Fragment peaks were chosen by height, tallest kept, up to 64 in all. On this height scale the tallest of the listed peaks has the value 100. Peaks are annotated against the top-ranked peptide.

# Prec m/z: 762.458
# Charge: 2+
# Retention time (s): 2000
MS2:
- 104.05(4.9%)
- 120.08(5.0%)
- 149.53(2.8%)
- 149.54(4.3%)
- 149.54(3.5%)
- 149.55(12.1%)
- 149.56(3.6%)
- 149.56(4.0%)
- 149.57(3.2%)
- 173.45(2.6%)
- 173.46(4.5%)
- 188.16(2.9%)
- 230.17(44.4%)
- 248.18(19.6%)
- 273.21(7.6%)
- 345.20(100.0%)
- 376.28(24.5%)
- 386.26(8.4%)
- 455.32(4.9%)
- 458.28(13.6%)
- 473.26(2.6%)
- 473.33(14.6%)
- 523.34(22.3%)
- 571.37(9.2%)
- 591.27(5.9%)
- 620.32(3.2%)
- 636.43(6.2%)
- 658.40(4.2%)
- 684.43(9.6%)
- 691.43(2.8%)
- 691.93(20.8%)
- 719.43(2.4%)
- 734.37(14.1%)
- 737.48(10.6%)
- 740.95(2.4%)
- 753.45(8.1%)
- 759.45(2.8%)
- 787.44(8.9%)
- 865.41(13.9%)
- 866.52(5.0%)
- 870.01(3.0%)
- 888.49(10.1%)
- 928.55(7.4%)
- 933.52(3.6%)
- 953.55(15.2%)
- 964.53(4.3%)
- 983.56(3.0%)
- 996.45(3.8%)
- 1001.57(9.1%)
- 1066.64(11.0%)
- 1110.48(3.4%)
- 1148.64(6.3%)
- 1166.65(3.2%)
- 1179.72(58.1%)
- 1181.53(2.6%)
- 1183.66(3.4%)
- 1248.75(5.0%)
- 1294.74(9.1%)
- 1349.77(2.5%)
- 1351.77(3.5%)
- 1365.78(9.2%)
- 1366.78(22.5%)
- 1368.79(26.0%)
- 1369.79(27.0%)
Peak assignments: 345.20 [b1] | 1179.72 [y8] | 230.17 [whole tag] | 376.28 [y1] | 523.34 [y2] | 953.55 [y6] | 458.28 [b2] | 1066.64 [y7] | 737.48 [y4] | 888.49 [b6] | 571.37 [b3] | 1001.57 [b7] | 787.44 [b5] | 753.45 [precursor-H2O 2+] | 1148.64 [b8] | 636.43 [y3] | 866.52 [y5] | 120.08 [immonium F] | 658.40 [b4] | 983.56 [b7-H2O] | 759.45 [a5]
Rank 1: [+229.1629]-N[+0.9840]LLSETIFK[+229.1629]
How sure: 0.99
Matched intensity: 54% | Cleavages seen: 8 of 8 | Protein: A-kinase anchor protein 3 (AKAP3, O75969)

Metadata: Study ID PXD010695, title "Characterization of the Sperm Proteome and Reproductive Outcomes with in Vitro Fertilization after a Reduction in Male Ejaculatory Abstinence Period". Origin (species): Homo sapiens. Recorded for this sample: material: sperm from semen; clinical group: normal. The protease used was trypsin. Spectra were recorded on Orbitrap Fusion using HCD fragmentation.